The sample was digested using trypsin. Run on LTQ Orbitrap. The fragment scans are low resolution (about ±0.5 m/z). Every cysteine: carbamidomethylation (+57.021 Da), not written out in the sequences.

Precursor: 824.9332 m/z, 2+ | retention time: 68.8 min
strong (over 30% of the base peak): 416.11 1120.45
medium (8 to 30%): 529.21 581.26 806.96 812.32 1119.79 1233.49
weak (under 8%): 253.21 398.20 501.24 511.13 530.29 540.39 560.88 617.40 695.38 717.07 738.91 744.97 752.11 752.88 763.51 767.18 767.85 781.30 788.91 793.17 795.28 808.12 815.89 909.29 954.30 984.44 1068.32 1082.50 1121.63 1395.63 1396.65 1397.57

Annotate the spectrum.
581.26 is y(5), 695.38 is y(6) +N, 1120.45 is y(10), 560.88 is y(10)^2, 1233.49 is y(11) +I, 617.40 is y(11)^2, 1396.65 is y(12) +Y, 767.18 is y(13)^2 +H, 253.21 is b(2) +DH, 416.11 is b(3) +Y, 529.21 is b(4) +I, 954.30 is b(8), 1068.32 is b(9) +N, 398.20 is b(3)-H2O, 511.13 is b(4)-H2O, 501.24 is a(4), 815.89 is precursor-H2O^2, 530.29 is b(4) 13C, 1121.63 is y(10) 13C, 1397.57 is y(12) 13C

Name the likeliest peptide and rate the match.
DHYIPNTLNPVFGR(+6.02)
Match probability: 0.99

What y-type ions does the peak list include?
y5, y6, y10, y11, y12 and y13.

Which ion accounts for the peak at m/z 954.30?
At m/z 954.30 the ion is b(8), which denotes the first 8 residues (DHYIPNTL), charge 1+.

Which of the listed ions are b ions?
b2, b3, b4, b8 and b9.